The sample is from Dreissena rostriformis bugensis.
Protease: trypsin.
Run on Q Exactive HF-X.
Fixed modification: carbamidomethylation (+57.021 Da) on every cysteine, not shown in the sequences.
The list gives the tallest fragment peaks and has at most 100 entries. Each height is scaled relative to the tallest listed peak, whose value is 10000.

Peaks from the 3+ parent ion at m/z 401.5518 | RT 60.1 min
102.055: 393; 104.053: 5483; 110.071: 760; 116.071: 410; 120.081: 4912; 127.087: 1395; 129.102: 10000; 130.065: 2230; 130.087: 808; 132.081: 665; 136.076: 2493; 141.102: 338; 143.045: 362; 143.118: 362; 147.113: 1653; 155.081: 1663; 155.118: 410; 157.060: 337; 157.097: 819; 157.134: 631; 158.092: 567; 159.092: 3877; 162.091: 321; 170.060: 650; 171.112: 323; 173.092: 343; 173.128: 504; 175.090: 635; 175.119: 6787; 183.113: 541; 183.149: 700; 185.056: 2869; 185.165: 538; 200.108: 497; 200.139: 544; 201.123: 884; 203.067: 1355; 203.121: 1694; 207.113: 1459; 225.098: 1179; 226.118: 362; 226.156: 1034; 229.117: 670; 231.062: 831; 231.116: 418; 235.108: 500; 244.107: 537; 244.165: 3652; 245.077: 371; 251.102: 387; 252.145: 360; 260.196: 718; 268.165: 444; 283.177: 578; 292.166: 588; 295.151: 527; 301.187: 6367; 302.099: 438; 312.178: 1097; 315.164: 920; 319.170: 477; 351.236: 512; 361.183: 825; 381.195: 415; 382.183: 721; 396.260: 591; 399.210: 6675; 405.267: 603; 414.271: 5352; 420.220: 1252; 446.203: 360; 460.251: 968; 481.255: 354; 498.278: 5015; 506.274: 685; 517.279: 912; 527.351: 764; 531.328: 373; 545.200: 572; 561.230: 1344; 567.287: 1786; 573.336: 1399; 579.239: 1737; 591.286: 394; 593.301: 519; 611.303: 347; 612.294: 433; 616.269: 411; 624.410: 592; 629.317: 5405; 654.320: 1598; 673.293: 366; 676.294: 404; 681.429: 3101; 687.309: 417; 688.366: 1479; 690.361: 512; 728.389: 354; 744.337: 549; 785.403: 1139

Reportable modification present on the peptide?
No modifications to list.

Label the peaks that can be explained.
147.113 -> y1+ | 244.165 -> y2+ | 301.187 -> y3+ | 414.271 -> y4+ | 527.351 -> y5+ | 624.410 -> y6+ | 681.429 -> y7+ | 405.267 -> y8++ | 231.062 -> b2+ | 579.239 -> b5+ | 676.294 -> b6+ | 129.102 -> y1-H2O+ | 130.087 -> y1-NH3+ | 226.156 -> y2-H2O+ | 283.177 -> y3-H2O+ | 396.260 -> y4-H2O+ | 561.230 -> b5-H2O+ | 203.067 -> a2+ | 268.165 -> internal-GPI | 136.076 -> imm Y

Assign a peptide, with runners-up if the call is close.
DDYKGPILGPK, probability 99%